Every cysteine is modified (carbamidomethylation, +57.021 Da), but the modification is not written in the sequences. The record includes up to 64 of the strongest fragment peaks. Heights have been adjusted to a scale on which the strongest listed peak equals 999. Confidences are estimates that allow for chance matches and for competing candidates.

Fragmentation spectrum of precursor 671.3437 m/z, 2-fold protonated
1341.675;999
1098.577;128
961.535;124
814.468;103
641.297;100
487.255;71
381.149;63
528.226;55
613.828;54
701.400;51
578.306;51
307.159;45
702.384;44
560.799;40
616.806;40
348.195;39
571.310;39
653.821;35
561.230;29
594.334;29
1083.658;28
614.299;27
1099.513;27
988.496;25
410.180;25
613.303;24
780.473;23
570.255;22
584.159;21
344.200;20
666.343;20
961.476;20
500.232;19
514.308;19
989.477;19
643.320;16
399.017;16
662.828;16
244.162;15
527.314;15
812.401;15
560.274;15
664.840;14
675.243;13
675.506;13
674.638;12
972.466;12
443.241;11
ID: DAGHFLTIDQPK
P(correct): 99%
Other candidates: -
Mods: none; Precursor error: +0.3 ppm; Share of listed intensity explained: 68%; Bonds covered: 8 of 11
Assigned peaks:
1341.675;999 <precursor>
1098.577;128 <y9>
961.535;124 <y8>
814.468;103 <y7>
641.297;100 <b6>
487.255;71 <y4>
381.149;63 <b4>
528.226;55 <b5>
613.828;54 <y11 2+>
701.400;51 <?>
578.306;51 <y10 2+>
307.159;45 <?>
702.384;44 <?>
560.799;40 <?>
616.806;40 <?>
348.195;39 <?>
571.310;39 <?>
653.821;35 <?>
561.230;29 <?>
594.334;29 <?>
1083.658;28 <?>
614.299;27 <?>
1099.513;27 <?>
988.496;25 <?>
410.180;25 <?>
613.303;24 <a6>
780.473;23 <?>
570.255;22 <?>
584.159;21 <?>
344.200;20 <?>
666.343;20 <?>
961.476;20 <?>
500.232;19 <?>
514.308;19 <?>
989.477;19 <?>
643.320;16 <?>
399.017;16 <?>
662.828;16 <precursor-NH3 2+>
244.162;15 <y2>
527.314;15 <?>
812.401;15 <?>
560.274;15 <?>
664.840;14 <?>
675.243;13 <?>
675.506;13 <?>
674.638;12 <?>
972.466;12 <?>
443.241;11 <?>

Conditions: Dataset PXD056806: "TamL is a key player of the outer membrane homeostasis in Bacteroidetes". Species of origin: Flavobacterium johnsoniae. Recorded for this sample: medium: CYE medium. The digestion used trypsin. The spectra were recorded on timsTOF Pro.